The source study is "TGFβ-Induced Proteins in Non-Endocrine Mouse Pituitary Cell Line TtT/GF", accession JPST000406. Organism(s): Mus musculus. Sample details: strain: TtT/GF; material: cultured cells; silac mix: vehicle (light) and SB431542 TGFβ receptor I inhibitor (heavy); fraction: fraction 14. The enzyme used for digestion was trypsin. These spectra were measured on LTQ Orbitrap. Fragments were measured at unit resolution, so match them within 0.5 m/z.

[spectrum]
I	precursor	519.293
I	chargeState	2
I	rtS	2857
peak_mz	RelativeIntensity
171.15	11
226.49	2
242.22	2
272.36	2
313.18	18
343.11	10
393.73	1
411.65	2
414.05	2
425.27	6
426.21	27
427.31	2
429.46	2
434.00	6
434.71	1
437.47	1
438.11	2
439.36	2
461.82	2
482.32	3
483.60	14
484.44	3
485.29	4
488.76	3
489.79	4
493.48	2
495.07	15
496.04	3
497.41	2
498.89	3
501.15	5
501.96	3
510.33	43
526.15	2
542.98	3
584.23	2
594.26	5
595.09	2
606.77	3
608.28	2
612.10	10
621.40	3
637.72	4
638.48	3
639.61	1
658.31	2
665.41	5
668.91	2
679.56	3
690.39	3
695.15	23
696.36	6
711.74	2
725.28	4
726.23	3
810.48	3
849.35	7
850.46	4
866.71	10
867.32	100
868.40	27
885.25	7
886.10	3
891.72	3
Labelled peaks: 313.18 y2, 426.21 y3, 695.15 y6, 867.32 y8, 483.60 y9^2, 171.15 b2, 343.11 b4, 612.10 b7, 725.28 b8, 885.25 b9, 849.35 y8-H2O, 495.07 b6-H2O, 594.26 b7-H2O, 584.23 a7, 510.33 prec-H2O^2, 427.31 y3 isotope, 496.04 b6-H2O isotope, 595.09 b7-H2O isotope, 868.40 y8 isotope, 886.10 b9 isotope
Candidate peptides:
- AVGDGIVLC[+57.0215]K[+6.0201] (0.99)
Mods: carbamidomethylation on C9 and a heavy SILAC label on K10
Elemental formula: C38[13C]6H78N12O14S
Theoretical neutral mass: 1036.5682 Da
Explained intensity: 72%
Bonds covered: 6 of 9